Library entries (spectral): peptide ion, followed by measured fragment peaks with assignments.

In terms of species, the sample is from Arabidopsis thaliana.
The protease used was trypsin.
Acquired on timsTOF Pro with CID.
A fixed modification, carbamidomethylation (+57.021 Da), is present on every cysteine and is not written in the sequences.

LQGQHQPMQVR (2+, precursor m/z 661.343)
316.198:2%
427.223:1% "b4"
448.262:1%
503.274:2%
532.257:2% "y9-NH3²⁺"
536.307:4%
540.781:3% "y9²⁺"
541.279:4% "y9²⁺ M+1"
545.279:1%
562.242:1%
564.295:4% "b5"
581.320:2%
596.316:3%
598.060:1%
604.805:3% "y10²⁺"
605.311:4% "y10²⁺ M+1"
610.282:1%
613.319:3% "y5-NH3"
630.344:20% "y5"
630.379:2%
652.341:7% "precursor-H2O²⁺"
652.864:2%
692.359:5% "b6"
740.411:1%
741.386:2% "y6-NH3"
758.393:3% "y6"
758.410:7%
895.471:13% "y7"
920.462:1% "b8"
1080.550:5% "y9"
1190.583:9%
1269.618:3%
1286.657:5%
1303.668:12%
1321.694:100% "precursor"
Chance of being right: 0.99

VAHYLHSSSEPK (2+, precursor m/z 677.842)
113.709:2%
199.105:2%
231.117:2%
234.126:2%
244.165:5% "y2"
258.145:1%
308.182:4% "b3"
309.191:2%
421.761:2%
452.242:2%
456.285:2%
471.241:6% "b4"
482.749:2% "b9-H2O²⁺"
490.287:1%
505.806:9%
507.238:1%
512.278:2%
512.303:3%
514.759:2%
526.289:2%
526.782:2%
530.297:2%
540.654:2%
548.288:2%
552.306:2%
556.773:1%
557.306:2%
570.834:2%
571.807:2%
573.274:2%
575.952:2%
584.331:5% "b5"
584.794:2%
593.301:2%
593.801:2%
596.351:2%
604.297:2%
605.297:4%
612.920:1%
616.781:1%
625.338:2%
628.316:10% "y11²⁺"
634.312:3% "y6"
636.036:2%
641.429:3%
672.753:3%
693.385:4%
768.332:2%
771.366:2% "y7"
771.396:2%
772.369:3%
772.388:4%
879.489:1%
884.460:6% "y8"
953.534:2%
1010.608:4%
1023.558:2%
1038.498:5%
1047.530:10% "y9"
1111.531:3% "b10"
1255.629:16% "y11"
1336.675:11%
1354.697:100% "precursor"
1355.766:20%
Chance of being right: 0.99

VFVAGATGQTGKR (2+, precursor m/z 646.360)
219.154:7% "a2"
228.131:3%
228.138:2% "internal VAG"
247.149:14% "b2"
247.162:2%
248.162:2%
271.169:1%
273.161:2%
319.178:3%
346.215:12% "b3"
346.242:1%
347.179:3%
360.237:2% "y3"
372.228:1%
374.207:1% "y7²⁺"
375.210:2% "internal FVAG"
375.222:2%
398.239:2%
405.197:2%
417.255:3% "b4"
418.241:1%
438.249:4% "y9²⁺"
443.263:3%
446.246:6%
455.237:1%
461.295:2% "y4"
461.387:2%
492.295:2%
500.305:2%
505.786:2%
514.801:2%
517.321:3% "a6"
523.319:4%
523.353:2%
529.280:1%
545.322:2% "b6"
547.310:2%
558.323:2%
589.364:2%
596.843:12%
637.368:4% "precursor-H2O²⁺"
747.423:23% "y7"
747.463:1%
748.411:4%
818.420:1%
818.460:12% "y8"
875.437:3%
875.471:7% "y9"
875.484:58%
876.720:2%
877.470:3%
902.486:2%
928.499:4% "y10-H2O"
946.517:72% "y10"
946.547:12%
946.578:3%
948.511:1%
950.522:1%
1029.564:2%
1045.584:19% "y11"
1045.590:29%
1047.631:4%
1174.654:3% "y12-H2O"
1291.732:100% "precursor"
Chance of being right: 0.99

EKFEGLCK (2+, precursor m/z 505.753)
240.138:16% "b2-H2O"
248.074:6%
289.136:9% "y2-H2O"
297.165:5%
307.146:14% "y2"
307.156:11%
334.144:14% "internal FEG"
359.211:6%
369.177:8%
377.234:4%
382.636:4%
387.209:4% "b3-H2O"
389.190:5%
390.188:5%
405.224:6%
408.175:4%
417.260:4%
420.231:9% "y3"
420.244:5%
424.229:5%
431.185:12%
441.238:7% "y7²⁺"
441.748:5%
442.235:7%
457.236:5%
465.252:5%
477.252:38% "y4"
477.273:21%
478.488:5%
488.286:7%
489.742:5%
497.243:12% "precursor-NH3²⁺"
518.289:8%
559.303:5%
560.266:6%
574.280:9%
575.249:9%
576.310:4%
577.285:8%
578.341:7%
579.272:5%
584.314:4%
588.299:25%
603.325:5%
606.298:57% "y5"
640.359:5%
676.377:6%
677.329:6%
686.366:14% "b6-H2O"
695.426:11%
718.353:6%
727.417:4%
734.344:31%
735.358:16% "y6-H2O"
753.372:100% "y6"
753.403:7%
774.411:7%
782.448:30%
864.450:7%
881.463:4% "y7"
892.457:15%
956.504:7%
992.500:67%
1010.516:17%
Chance of being right: 0.99

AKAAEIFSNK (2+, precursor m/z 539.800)
233.172:9%
253.174:10%
254.147:6% "b3-NH3"
261.159:7% "y2"
267.139:8%
283.192:7%
316.133:7%
331.173:6%
348.191:9% "y3"
349.151:5%
385.222:8%
386.175:8%
394.159:7%
394.184:7%
396.668:7%
401.203:8%
412.213:6%
456.744:10%
461.247:7% "internal AEIF"
477.252:5% "y4-H2O"
486.285:5%
495.261:22% "y4"
495.277:13% "y9-H2O²⁺"
503.751:6%
504.256:7%
504.292:35% "y9²⁺"
504.801:22%
525.809:5%
530.205:8%
530.802:5% "precursor-H2O²⁺"
531.798:9%
560.236:8%
581.310:8%
584.337:5% "b6"
596.244:10%
598.235:7%
603.262:6%
608.350:5% "y5"
608.491:6%
609.338:5%
614.298:7%
619.319:14%
670.352:8%
683.284:5%
684.285:12%
714.384:5% "b7-NH3"
737.242:6%
737.392:34% "y6"
778.345:6%
789.333:6%
791.409:11% "y7-NH3"
796.345:6%
796.374:7%
797.366:7%
805.386:6%
808.432:45% "y7"
809.467:6%
862.453:7% "y8-NH3"
865.456:6%
879.461:100% "y8"
879.506:52%
909.450:7%
910.451:12%
1078.608:61% "precursor"
Chance of being right: 0.99

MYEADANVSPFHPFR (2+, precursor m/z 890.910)
267.116:7% "a2"
267.123:7%
295.117:2% "b2"
419.245:17% "y3"
424.168:5%
425.165:7%
450.190:2%
467.218:2%
470.207:2%
481.186:2%
493.762:2% "y8²⁺"
495.197:2% "b4"
497.282:2%
544.247:2%
556.303:4% "y4"
568.309:2%
582.269:2%
601.270:2%
618.270:2%
636.237:3%
647.254:2%
654.277:2%
663.258:2% "b6-H2O"
664.269:2%
679.342:2% "y12²⁺"
680.850:2%
681.268:4% "b6"
682.282:2%
703.410:3%
720.325:2%
725.914:2%
734.871:2% "y13-H2O²⁺"
737.872:3%
740.365:2%
743.914:2%
748.315:2%
761.924:2%
789.328:2%
790.950:2%
796.305:2%
800.431:8% "y6"
801.461:2%
827.418:2%
881.946:2%
882.399:4% "precursor-NH3²⁺"
883.439:6%
883.971:2%
887.460:16% "y7"
894.389:3% "b8"
937.371:2%
957.049:2%
965.407:2%
986.545:4% "y8"
1100.649:2%
1101.575:2%
1286.641:3% "y11"
1288.655:2%
1362.618:3%
1362.693:2%
1486.698:6% "y13"
1486.745:6%
1762.873:5%
1780.005:22%
1780.842:100%
Chance of being right: 0.99